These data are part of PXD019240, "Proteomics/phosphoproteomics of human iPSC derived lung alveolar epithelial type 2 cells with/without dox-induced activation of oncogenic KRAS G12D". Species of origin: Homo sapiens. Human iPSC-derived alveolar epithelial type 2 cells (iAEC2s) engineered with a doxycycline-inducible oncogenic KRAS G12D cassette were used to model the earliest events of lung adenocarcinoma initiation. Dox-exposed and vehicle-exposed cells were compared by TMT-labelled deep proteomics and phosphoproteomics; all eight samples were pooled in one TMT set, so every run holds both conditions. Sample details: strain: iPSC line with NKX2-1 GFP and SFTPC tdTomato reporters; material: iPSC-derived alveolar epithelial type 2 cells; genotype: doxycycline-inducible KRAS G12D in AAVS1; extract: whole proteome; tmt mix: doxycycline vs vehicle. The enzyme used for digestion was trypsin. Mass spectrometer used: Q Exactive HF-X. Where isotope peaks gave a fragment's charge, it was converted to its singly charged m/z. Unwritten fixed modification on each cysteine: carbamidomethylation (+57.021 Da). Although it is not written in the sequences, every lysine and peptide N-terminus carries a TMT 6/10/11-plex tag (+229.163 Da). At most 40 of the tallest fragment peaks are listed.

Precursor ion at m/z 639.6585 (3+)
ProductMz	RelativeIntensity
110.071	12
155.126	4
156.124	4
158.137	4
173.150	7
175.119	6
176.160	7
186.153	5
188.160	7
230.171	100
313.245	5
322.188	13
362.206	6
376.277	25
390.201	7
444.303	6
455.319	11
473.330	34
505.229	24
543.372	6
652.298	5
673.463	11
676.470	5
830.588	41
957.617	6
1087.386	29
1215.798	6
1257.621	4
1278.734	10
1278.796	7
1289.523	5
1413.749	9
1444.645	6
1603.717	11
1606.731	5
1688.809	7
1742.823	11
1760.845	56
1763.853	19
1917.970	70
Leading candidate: CDFCCDKPK (confidence 99%)
Modified residues: only the fixed ones | Calculated mass: 1915.9563 Da | Precursor mass error: -1.4 ppm | Share of listed intensity explained: 46% | Measured neutral mass: 1915.954 Da | Order taken from the database: C4-D6
Explained peaks:
| m/z | ion |
|---|---|
| 230.171 | tag ion |
| 362.206 | a1 |
| 376.277 | y1 |
| 390.201 | b1 |
| 455.319 | y2-H2O |
| 473.330 | y2 |
| 505.229 | b2 |
| 652.298 | b3 |
| 830.588 | y3 |
| 1087.386 | b6 |
| 1444.645 | b7 |